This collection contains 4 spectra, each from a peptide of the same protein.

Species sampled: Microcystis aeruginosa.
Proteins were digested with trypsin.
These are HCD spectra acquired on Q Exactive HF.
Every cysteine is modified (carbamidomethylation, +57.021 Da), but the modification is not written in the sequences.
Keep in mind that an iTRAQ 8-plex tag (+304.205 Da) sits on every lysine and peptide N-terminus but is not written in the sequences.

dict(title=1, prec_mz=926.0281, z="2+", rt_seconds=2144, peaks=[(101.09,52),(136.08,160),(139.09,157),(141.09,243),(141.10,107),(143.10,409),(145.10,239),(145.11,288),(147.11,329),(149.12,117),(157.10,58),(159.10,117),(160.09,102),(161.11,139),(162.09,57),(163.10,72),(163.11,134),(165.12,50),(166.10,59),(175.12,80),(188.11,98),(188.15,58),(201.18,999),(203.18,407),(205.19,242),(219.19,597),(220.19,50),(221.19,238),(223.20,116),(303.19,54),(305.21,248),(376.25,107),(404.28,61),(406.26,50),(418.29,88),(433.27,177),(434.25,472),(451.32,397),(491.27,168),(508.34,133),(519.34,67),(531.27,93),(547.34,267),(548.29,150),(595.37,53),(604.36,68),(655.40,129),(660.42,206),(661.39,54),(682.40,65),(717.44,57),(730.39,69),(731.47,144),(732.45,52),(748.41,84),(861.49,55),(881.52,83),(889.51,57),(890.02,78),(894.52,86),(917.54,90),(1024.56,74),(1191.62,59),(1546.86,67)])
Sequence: ELIAYFQSGSK
Reliability: almost certain
Ions assigned:
434.25  b1
451.32  y1
547.34  b2
305.21  cleaved tag
660.42  b3
136.08  Imm-Y
894.52  b5
519.34  a2
682.40  y4
1191.62  y8
595.37  y3
406.26  a1

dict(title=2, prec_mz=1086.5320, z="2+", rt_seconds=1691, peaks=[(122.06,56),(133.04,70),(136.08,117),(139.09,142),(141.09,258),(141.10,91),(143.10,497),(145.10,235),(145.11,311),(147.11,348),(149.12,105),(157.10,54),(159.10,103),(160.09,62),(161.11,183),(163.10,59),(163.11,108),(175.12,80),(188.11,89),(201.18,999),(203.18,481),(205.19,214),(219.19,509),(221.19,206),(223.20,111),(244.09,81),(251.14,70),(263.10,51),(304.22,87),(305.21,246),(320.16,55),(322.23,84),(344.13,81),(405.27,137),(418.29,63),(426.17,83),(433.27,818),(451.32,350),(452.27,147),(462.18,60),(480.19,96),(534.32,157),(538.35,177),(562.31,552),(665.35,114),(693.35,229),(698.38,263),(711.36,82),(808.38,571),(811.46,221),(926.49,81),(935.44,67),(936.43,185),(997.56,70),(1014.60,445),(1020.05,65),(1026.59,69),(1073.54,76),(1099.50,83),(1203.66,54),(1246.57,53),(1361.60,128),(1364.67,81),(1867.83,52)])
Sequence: QEMN(deam)QYFDLCSK
Reliability: almost certain
Ions assigned:
433.27  b1
808.38  b4
562.31  b2
451.32  y1
698.38  y3
305.21  cleaved tag
693.35  b3
811.46  y4
936.43  b5
538.35  y2
534.32  a2
405.27  a1
1361.60  b8
136.08  Imm-Y
665.35  a3
426.17  int YFD
1099.50  b6
926.49  y5
1364.67  y8
1073.54  y6
133.04  Imm-C(cam)
1246.57  b7

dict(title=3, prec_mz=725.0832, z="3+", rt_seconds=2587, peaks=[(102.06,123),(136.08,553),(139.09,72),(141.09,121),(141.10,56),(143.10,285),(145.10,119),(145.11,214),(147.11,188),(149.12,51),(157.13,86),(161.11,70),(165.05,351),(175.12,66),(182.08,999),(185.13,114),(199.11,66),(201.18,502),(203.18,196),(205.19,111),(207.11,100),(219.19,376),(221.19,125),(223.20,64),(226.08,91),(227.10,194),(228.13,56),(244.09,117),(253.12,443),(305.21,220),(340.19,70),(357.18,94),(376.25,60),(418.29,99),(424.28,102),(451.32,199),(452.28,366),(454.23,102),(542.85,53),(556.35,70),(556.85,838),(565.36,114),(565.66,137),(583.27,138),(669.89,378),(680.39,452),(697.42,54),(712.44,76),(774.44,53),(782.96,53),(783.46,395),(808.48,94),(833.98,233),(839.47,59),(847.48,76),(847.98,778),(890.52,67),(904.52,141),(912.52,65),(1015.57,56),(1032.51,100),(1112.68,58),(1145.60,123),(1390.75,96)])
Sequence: FLDKPELNELIAY
Reliability: almost certain
Ions assigned:
182.08  y1
556.85  b4^2
847.98  b9^2
136.08  Imm-Y
680.39  b3
253.12  y2
783.46  b8^2
669.89  b6^2
452.28  b1
305.21  cleaved tag
227.10  int PE
904.52  b10^2
583.27  int PELNE
102.06  Imm-E
244.09  int NE
185.13  int IA
565.36  b2
424.28  a1
454.23  int PELN
357.18  int ELN
226.08  int NE-18
157.13  int IA-28
340.19  int PEL
199.11  int PE-28
839.47  b9-17^2
1112.68  b4
228.13  int LN

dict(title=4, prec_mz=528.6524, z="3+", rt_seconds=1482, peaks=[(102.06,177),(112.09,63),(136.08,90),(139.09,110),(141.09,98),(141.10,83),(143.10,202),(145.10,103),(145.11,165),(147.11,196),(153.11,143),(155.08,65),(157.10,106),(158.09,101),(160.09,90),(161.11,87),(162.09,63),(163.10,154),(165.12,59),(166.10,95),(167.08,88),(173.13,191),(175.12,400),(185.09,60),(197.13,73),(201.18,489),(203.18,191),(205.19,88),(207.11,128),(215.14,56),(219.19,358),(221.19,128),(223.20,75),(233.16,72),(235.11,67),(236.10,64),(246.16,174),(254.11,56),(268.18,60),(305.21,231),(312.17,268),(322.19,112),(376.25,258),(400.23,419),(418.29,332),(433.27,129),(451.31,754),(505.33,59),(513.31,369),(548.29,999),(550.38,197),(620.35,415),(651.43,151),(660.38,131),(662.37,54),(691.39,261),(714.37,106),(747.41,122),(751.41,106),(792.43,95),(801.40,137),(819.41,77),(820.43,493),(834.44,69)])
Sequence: LSN(deam)AEITVK
Reliability: almost certain
Ions assigned:
451.31  y1
820.43  b5
620.35  b3
418.29  b1
691.39  b4
305.21  cleaved tag
550.38  y2
102.06  Imm-E
651.43  y3
792.43  a5
505.33  b2

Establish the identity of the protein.
Phycobiliprotein ApcE (apcE, B0JW16).

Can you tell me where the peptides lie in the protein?
FLDKPELNELIAY (34-46), ELIAYFQSGSK (42-52), QEMNQYFDLCSK (622-633), LSNAEITVK (772-780).

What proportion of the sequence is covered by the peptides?
They cover 40 of 901 residues (4%).